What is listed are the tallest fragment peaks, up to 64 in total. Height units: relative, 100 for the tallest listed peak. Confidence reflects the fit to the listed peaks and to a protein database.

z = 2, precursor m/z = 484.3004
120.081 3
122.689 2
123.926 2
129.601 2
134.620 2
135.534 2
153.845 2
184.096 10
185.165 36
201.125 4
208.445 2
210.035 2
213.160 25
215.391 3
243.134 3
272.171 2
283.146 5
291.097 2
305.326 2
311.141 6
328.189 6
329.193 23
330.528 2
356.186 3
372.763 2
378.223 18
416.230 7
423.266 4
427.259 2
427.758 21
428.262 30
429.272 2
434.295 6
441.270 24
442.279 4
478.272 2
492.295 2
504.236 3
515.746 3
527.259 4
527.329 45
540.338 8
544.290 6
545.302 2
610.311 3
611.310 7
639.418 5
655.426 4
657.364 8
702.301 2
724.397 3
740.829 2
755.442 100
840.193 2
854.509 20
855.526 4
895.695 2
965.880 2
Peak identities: 755.442 -> y6, 527.329 -> y5, 185.165 -> a2, 428.262 -> y4, 213.160 -> b2, 441.270 -> b3, 329.193 -> y3, 427.758 -> y7++, 854.509 -> y7, 378.223 -> y6++, 540.338 -> b4, 328.189 -> int. VK(succ), 272.171 -> y2
What it could be: {"IVK(succ)VVGPR": "99%"}
Modified residues: succinylation on K3 | Molecular formula: C44H78N12O12 | Theoretical neutral mass: 966.5862 Da | Explained intensity: 70% | Cleavages seen: 6 of 7 | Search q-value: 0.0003 | Precursor neutral mass: 966.586 Da

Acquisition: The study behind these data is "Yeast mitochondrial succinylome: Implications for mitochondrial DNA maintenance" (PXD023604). Organism of origin: Saccharomyces cerevisiae. Sample conditions: material: mitochondria (mitoplasts); genotype: wild type; extract: anti-succinyllysine enrichment. Protease used: trypsin. Instrument: LTQ Orbitrap Elite; fragmentation: HCD.